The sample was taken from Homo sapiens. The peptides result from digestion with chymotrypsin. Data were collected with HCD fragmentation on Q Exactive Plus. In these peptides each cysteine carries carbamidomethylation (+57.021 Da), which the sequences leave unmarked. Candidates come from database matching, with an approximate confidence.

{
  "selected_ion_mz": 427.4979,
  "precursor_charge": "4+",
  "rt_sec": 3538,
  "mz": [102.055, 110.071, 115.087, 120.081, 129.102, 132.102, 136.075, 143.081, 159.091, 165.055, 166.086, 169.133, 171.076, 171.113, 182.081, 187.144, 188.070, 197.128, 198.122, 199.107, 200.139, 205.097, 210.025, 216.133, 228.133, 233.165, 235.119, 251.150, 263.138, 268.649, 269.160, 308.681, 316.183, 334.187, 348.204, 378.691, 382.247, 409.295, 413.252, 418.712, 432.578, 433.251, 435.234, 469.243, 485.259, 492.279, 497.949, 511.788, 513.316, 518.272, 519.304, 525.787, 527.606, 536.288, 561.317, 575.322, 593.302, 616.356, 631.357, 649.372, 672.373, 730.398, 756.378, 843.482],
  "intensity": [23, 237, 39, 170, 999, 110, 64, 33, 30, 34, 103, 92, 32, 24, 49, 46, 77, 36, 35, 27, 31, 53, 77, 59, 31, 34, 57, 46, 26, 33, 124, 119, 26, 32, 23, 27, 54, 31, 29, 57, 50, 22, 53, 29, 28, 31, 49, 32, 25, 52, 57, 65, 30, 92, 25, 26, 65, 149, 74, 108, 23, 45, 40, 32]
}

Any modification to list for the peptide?
Modifications to report: none.

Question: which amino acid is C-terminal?
L/I = leucine or isoleucine.

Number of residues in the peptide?
15 residues.

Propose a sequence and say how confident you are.
SKPVHTTILNPHIHL
Match probability: 99%
Lower-ranked matches: none close

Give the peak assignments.
110.071 [imm(H)] | 132.102 [y1] | 198.122 [b2-18] | 199.107 [b2-17] | 216.133 [b2] | 251.150 [y2-18] | 269.160 [y2] | 308.681 [y5^2+] | 334.187 [int. PVH] | 348.204 [int. PHI] | 382.247 [y3] | 432.578 [y11^3+] | 435.234 [int. PVHT] | 485.259 [int. PHIH] | 497.949 [y13^3+] | 519.304 [y4] | 616.356 [y5] | 730.398 [y6] | 843.482 [y7]

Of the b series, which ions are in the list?
b2.

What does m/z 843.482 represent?
m/z 843.482, ion y7, the last 7 residues (LNPHIHL), charge 1+.